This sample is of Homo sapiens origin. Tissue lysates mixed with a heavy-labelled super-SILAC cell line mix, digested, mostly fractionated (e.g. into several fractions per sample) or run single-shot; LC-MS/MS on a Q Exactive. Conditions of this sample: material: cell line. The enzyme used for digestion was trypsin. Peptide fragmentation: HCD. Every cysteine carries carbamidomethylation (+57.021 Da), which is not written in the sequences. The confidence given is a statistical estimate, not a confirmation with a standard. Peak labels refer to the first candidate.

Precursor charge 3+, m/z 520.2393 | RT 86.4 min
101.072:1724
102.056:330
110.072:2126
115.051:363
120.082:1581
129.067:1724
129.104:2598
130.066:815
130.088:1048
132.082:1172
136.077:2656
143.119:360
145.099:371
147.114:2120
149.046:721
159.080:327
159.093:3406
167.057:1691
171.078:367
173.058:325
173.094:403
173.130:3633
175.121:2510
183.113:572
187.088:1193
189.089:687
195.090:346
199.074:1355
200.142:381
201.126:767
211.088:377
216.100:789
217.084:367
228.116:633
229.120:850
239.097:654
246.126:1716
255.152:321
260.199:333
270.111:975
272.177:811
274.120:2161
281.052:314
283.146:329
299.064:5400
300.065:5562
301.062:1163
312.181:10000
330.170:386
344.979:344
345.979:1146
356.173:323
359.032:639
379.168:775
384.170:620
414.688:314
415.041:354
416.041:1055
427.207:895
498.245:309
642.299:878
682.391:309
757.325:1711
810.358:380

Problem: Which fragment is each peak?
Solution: 101.072 = a2, 110.072 = imm H, 129.067 = b2, 159.093 = imm W, 175.121 = y1, 216.100 = b3, 312.181 = y2, 330.170 = int IDT, 379.168 = y7 2+, 384.170 = b4-H2O, 414.688 = y8 2+, 427.207 = y3, 498.245 = y4, 642.299 = y6, 757.325 = y7, 810.358 = y8-H2O

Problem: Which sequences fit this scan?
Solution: GASWIDTADGSAN[Deamidated]HR, confident